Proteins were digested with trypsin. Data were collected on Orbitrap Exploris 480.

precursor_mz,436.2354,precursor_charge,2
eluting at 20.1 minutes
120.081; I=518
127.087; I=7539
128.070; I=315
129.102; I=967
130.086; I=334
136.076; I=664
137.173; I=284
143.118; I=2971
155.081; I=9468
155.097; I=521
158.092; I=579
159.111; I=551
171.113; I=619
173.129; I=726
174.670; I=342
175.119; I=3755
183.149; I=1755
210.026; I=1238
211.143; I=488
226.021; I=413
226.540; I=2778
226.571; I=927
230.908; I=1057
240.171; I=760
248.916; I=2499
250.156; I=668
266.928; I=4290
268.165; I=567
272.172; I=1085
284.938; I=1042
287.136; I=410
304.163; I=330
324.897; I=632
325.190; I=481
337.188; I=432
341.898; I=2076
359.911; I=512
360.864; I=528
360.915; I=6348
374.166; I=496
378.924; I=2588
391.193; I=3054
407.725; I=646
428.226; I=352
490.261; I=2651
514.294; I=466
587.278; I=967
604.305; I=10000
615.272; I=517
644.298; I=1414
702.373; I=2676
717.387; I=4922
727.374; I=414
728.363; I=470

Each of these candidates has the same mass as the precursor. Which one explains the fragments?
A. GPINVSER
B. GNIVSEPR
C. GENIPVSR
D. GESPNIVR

Answer A: GPINVSER. Matched b and y fragment ions: 9 for A, 3 for B, 2 for C and 2 for D.

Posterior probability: 99%
What each peak is:
y1	175.119
y2	304.163
y3	391.193
y4	490.261
y5	604.305
y6	717.387
y7^2	407.725
b2	155.081
b3	268.165
y1-NH3	158.092
y2-NH3	287.136
y3-NH3	374.166
y5-NH3	587.278
b3-H2O	250.156
a2	127.087
a3	240.171
int(PI-CO)	183.149
int(PI)	211.143
int(PIN)	325.190